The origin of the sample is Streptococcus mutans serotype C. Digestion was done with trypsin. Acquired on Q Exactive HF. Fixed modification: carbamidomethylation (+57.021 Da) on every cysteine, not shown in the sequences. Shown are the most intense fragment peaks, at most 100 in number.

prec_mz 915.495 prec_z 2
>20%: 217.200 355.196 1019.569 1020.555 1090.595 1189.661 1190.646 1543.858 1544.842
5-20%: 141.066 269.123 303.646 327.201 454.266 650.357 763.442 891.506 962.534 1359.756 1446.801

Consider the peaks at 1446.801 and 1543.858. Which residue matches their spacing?
For a gap of 97.057, the match is proline (P), with residue mass 97.053.

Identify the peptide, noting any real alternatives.
GTQPSGLVAGAQLGGVYVR (near certain)

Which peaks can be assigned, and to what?
b2-H2O = 141.066, b3-H2O = 269.123, int(LGGV) = 327.201, int(PSGL) = 355.196, int(PSGLV) = 454.266, y6 = 650.357, y7 = 763.442, y8 = 891.506, y9 = 962.534, y10 = 1019.569, y11 = 1090.595, y12 = 1189.661, y14 = 1359.756, y15 = 1446.801, y16 = 1543.858

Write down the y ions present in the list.
y6, y7, y8, y9, y10, y11, y12, y14, y15 and y16.